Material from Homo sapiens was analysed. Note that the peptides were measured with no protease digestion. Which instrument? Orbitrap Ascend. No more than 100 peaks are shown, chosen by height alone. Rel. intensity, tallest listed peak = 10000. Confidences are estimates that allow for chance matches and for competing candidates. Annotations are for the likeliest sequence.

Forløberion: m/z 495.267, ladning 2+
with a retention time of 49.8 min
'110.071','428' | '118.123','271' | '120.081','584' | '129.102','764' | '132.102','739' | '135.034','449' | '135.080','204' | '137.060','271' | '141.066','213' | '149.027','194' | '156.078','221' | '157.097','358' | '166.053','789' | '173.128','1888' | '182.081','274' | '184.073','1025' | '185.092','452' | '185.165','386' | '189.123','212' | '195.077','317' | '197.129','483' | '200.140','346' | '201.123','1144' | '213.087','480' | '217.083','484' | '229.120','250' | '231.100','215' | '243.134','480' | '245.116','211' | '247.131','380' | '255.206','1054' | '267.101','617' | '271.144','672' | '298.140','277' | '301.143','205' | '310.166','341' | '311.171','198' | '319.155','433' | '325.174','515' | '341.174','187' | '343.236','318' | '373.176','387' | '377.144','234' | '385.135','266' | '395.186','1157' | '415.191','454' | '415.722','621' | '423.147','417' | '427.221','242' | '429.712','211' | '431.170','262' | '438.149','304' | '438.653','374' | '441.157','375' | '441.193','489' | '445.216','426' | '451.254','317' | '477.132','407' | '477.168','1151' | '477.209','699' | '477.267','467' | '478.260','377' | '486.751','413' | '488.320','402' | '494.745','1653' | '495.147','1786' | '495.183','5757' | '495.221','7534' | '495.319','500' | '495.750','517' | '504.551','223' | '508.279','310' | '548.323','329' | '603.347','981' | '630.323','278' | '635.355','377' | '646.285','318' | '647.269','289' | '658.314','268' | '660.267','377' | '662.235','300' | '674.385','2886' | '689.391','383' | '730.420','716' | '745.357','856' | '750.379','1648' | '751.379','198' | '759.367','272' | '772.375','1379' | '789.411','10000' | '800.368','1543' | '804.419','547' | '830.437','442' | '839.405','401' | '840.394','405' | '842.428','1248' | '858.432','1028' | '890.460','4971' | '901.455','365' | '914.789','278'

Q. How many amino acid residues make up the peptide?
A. 9 residues long.

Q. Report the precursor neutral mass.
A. 988.519 Da, found by subtracting 1.00728 from the m/z and multiplying the difference by 2.

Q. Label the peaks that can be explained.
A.
132.10 y1
173.13 a2
201.12 b2
217.08 int. TD
298.14 b3-H2O
373.18 b7^2
486.75 prec-NH3^2
488.32 y4
603.35 y5
630.32 a6
658.31 b6
674.39 y6
789.41 y7
830.44 a8
858.43 b8
890.46 y8

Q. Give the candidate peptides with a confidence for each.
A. VTDADRSIL
Conf.: secure, 99%

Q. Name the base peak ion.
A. m/z 789.411 corresponds to y7, i.e. the last 7 residues (DADRSIL), charge 1+.

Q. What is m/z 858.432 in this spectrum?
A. mz=858.432; ion=b8; description=the first 8 residues (VTDADRSI), charge 1+

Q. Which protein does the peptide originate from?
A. General transcription factor II-I (GTF2I, P78347), residues 201 to 209.